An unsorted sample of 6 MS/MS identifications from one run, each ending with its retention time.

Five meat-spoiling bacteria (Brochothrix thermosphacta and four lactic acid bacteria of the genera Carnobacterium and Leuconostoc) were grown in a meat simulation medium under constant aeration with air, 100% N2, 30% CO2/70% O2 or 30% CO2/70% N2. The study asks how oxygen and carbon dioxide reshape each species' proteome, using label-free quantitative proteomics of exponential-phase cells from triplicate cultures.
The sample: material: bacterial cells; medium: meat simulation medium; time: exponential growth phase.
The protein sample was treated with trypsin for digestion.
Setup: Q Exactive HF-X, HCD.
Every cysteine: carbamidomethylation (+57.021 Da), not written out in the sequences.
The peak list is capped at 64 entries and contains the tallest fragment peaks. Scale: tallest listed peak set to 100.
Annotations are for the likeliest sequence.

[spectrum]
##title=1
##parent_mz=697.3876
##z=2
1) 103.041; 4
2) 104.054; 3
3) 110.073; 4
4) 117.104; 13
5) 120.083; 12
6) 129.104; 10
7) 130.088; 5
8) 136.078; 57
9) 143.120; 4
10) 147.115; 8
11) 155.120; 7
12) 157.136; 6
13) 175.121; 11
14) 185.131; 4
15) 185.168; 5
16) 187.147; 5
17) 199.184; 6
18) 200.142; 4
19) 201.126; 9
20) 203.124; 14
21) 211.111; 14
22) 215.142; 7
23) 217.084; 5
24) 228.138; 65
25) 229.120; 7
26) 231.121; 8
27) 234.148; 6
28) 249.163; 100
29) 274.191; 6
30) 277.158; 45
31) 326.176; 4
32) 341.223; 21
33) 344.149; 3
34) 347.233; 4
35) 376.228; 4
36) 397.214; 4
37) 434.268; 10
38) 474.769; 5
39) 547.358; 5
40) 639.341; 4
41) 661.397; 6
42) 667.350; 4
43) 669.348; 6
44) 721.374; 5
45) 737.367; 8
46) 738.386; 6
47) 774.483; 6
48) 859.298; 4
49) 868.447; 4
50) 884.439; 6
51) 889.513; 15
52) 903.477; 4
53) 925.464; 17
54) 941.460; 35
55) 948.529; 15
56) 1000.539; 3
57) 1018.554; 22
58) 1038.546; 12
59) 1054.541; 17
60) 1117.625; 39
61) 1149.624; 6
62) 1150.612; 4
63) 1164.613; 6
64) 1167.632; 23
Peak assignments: 147.115 is y1+ +K, 234.148 is y2+ +S, 347.233 is y3+ +L, 434.268 is y4+ +S, 547.358 is y5+ +L, 661.397 is y6+ +N, 774.483 is y7+ +L, 889.513 is y8+ +D, 1018.554 is y9+ +E, 1117.625 is y10+ +V, 277.158 is b2+ +YI, 376.228 is b3+ +V, 129.104 is y1-H2O+, 130.088 is y1-NH3+, 1000.539 is y9-H2O+, 249.163 is a2+, 200.142 is int. LN-CO, 201.126 is int. LS, 211.111 is int. VE-H2O, 228.138 is int. LN, 229.120 is int. VE, 341.223 is int. LNL, 344.149 is int. VED, 136.078 is imm(Y)
Ranking:
  YIVEDLNLSLSK: fairly high, 90%
RT: 54.1 min

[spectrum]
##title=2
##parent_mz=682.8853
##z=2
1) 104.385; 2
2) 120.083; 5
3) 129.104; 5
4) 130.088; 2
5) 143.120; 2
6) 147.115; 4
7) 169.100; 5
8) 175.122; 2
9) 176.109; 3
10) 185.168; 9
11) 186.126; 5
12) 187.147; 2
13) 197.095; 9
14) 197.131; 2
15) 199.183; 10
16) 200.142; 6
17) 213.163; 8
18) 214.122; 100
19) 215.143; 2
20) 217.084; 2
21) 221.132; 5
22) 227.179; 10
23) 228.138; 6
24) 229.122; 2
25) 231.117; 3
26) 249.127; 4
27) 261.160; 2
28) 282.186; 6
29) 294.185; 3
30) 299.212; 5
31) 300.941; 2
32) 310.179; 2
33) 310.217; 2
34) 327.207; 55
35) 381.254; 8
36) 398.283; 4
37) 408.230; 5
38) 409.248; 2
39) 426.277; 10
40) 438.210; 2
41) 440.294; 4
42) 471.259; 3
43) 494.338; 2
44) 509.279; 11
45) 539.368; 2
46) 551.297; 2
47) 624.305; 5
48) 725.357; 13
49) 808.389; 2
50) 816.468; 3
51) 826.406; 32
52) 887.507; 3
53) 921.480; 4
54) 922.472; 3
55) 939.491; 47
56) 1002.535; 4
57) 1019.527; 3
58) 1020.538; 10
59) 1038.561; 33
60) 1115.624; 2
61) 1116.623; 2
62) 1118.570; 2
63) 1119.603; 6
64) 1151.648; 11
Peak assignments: 147.115 is y1+ +K, 294.185 is y2+ +F, 408.230 is y3+ +N, 509.279 is y4+ +T, 624.305 is y5+ +D, 725.357 is y6+ +T, 826.406 is y7+ +T, 939.491 is y8+ +L, 1038.561 is y9+ +V, 1151.648 is y10+ +I, 214.122 is b2+ +VN, 327.207 is b3+ +I, 426.277 is b4+ +V, 539.368 is b5+ +L, 129.104 is y1-H2O+, 130.088 is y1-NH3+, 808.389 is y7-H2O+, 921.480 is y8-H2O+, 922.472 is y8-NH3+, 197.095 is b2-NH3+, 310.179 is b3-NH3+, 409.248 is b4-NH3+, 186.126 is a2+, 299.212 is a3+, 398.283 is a4+, 185.168 is int. IV-CO, 187.147 is int. LT-CO, 197.131 is int. LT-H2O, 200.142 is int. NI-CO, 213.163 is int. IV, 215.143 is int. LT, 217.084 is int. TD, 228.138 is int. NI, 440.294 is int. NIVL, 120.083 is imm(F)
Ranking:
  VNIVLTTDTNFK: high, 99%
RT: 49.3 min

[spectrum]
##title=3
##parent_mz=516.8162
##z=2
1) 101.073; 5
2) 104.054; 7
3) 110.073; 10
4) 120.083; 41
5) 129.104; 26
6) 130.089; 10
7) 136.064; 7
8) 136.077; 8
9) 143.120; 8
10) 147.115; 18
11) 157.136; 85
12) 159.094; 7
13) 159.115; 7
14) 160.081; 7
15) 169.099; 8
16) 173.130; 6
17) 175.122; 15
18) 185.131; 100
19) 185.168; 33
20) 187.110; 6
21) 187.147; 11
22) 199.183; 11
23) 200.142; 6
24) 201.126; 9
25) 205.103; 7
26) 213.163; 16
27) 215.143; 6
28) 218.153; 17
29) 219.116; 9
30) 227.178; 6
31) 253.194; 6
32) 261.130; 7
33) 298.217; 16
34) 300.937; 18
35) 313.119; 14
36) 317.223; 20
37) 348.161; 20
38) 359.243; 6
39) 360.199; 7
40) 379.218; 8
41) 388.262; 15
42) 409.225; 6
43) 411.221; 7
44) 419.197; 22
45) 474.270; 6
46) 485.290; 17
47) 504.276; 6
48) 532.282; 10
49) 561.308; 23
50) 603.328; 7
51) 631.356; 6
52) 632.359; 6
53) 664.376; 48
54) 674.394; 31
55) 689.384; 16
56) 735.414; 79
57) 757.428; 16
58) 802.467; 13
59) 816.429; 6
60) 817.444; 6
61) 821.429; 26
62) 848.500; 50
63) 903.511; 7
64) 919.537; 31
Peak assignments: 147.115 is y1+ +K, 218.153 is y2+ +A, 317.223 is y3+ +V, 388.262 is y4+ +A, 664.376 is y6+ +FE, 735.414 is y7+ +A, 848.500 is y8+ +I, 919.537 is y9+ +A, 185.131 is b2+ +IA, 298.217 is b3+ +I, 129.104 is y1-H2O+, 130.089 is y1-NH3+, 200.142 is y2-H2O+, 201.126 is y2-NH3+, 157.136 is a2+, 219.116 is int. AF, 348.161 is int. AFE, 419.197 is int. AFEA, 120.083 is imm(F)
Ranking:
  IAIAFEAVAK: high, 99%
Apparently also in the isolation window: VLM(+15.99)LSDLAR (2+), giving 175.122 is y1+, 213.163 is b2+, 359.243 is y3+, 360.199 is b3+, 561.308 is y5+, 674.394 is y6+, 821.429 is y7+
RT: 50.3 min

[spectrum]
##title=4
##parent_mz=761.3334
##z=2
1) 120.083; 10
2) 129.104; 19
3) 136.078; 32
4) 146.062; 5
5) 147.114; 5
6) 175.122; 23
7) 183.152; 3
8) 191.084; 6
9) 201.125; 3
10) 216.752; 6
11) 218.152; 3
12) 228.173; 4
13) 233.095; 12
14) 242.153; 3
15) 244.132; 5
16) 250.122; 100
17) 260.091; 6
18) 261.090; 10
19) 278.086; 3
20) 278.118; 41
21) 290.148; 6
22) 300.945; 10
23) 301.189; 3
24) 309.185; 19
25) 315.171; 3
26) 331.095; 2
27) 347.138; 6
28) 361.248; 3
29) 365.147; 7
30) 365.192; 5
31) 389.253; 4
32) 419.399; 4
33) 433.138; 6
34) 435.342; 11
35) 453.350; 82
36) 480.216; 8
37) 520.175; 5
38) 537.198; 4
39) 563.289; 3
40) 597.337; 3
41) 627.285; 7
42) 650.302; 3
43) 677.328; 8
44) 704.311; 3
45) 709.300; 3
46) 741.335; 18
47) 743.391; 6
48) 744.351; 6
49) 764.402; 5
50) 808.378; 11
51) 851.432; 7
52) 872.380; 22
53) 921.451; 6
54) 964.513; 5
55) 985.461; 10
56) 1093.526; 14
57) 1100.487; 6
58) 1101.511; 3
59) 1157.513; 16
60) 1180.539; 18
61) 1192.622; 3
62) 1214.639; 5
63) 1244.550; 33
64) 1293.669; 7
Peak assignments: 147.114 is y1+ +K, 218.152 is y2+ +A, 365.192 is y3+ +M(+15.99), 480.216 is y4+ +D, 627.285 is y5+ +F, 741.335 is y6+ +N, 872.380 is y7+ +M, 985.461 is y8+ +I, 1100.487 is y9+ +D, 1157.513 is y10+ +G, 1244.550 is y11+ +S, 704.311 is y12++ +Y, 278.118 is b2+ +NY, 365.147 is b3+ +S, 537.198 is b5+ +GD, 129.104 is y1-H2O+, 201.125 is y2-NH3+, 301.189 is y3-CH4SO+, 563.289 is y5-CH4SO+, 808.378 is y7-CH4SO+, 1180.539 is y11-CH4SO+, 261.090 is b2-NH3+, 347.138 is b3-H2O+, 520.175 is b5-NH3+, 250.122 is a2+, 260.091 is int. SGD, 120.083 is imm(F), 136.078 is imm(Y)
Ranking:
  NYSGDIMNFDM(+15.99)AK: high, 99%
RT: 46.5 min

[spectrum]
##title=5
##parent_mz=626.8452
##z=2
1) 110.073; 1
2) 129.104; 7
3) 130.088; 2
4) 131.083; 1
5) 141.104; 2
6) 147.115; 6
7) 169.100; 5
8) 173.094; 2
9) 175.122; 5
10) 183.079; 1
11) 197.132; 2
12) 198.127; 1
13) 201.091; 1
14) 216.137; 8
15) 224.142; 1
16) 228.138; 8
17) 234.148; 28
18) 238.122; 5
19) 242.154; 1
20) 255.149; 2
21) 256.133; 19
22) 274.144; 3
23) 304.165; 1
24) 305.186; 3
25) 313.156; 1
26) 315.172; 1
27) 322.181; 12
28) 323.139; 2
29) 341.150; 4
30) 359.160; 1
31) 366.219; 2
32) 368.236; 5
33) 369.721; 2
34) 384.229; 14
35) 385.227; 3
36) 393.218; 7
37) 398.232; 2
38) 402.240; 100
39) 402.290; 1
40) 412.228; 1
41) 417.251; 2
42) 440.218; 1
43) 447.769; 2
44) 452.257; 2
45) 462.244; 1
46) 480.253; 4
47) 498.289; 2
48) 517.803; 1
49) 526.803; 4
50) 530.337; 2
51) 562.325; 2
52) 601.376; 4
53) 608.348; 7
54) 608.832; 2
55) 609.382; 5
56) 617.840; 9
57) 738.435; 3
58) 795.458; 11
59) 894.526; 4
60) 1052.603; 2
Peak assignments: 175.122 is y1+ +R, 304.165 is y2+ +E, 417.251 is y3+ +L, 530.337 is y4+ +L, 601.376 is y5+ +A, 738.435 is y6+ +H, 369.721 is y6++, 795.458 is y7+ +G, 398.232 is y7++, 894.526 is y8+ +V, 447.769 is y8++, 498.289 is y9++ +T, 1052.603 is y10+ +G, 526.803 is y10++, 562.325 is y11++ +A, 201.091 is b2+ +EA, 359.160 is b4+ +GT, 517.803 is y10-H2O++, 183.079 is b2-H2O+, 341.150 is b4-H2O+, 440.218 is b5-H2O+, 173.094 is a2+, 617.840 is prec-H2O++, 110.073 is imm(H)
Ranking:
  EAGTVGHALLER: high, 99%
RT: 34.9 min

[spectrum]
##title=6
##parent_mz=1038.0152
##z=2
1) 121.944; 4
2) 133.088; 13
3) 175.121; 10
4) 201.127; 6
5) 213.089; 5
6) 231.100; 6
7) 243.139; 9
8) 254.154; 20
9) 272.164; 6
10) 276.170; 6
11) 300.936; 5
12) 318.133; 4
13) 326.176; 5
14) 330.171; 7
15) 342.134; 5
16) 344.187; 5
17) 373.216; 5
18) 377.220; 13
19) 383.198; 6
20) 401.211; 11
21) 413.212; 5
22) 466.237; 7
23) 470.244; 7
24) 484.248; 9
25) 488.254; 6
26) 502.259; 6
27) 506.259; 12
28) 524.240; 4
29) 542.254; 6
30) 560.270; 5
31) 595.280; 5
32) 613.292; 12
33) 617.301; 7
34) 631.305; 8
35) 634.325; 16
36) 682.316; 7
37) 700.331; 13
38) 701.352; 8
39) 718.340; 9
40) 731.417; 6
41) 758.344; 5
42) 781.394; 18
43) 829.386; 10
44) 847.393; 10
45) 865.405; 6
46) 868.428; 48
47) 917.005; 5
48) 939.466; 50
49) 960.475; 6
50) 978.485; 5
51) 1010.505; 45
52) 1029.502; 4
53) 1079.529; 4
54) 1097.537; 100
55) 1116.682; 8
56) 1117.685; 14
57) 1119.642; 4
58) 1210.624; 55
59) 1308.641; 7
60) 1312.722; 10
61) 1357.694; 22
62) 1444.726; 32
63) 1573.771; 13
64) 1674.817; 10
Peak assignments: 175.121 is y1+ +R, 276.170 is y2+ +T, 377.220 is y3+ +T, 506.259 is y4+ +E, 634.325 is y5+ +Q, 781.394 is y6+ +F, 868.428 is y7+ +S, 939.466 is y8+ +A, 1010.505 is y9+ +A, 1097.537 is y10+ +S, 1210.624 is y11+ +L, 1357.694 is y12+ +F, 1444.726 is y13+ +S, 1573.771 is y14+ +E, 1674.817 is y15+ +T, 272.164 is b3+ +ASL, 401.211 is b4+ +E, 502.259 is b5+ +T, 631.305 is b6+ +E, 718.340 is b7+ +S, 865.405 is b8+ +F, 978.485 is b9+ +L, 488.254 is y4-H2O+, 617.301 is y5-NH3+, 1079.529 is y10-H2O+, 254.154 is b3-H2O+, 383.198 is b4-H2O+, 484.248 is b5-H2O+, 613.292 is b6-H2O+, 700.331 is b7-H2O+, 847.393 is b8-H2O+, 960.475 is b9-H2O+, 373.216 is a4+, 1029.502 is prec-NH3++, 201.127 is int. SL, 213.089 is int. ET-H2O, 231.100 is int. ET, 243.139 is int. LE, 318.133 is int. TES, 326.176 is int. LET-H2O, 330.171 is int. SLE, 344.187 is int. LET
Ranking:
  ASLETESFLSAASFQETTR: high, 99%
RT: 55.6 min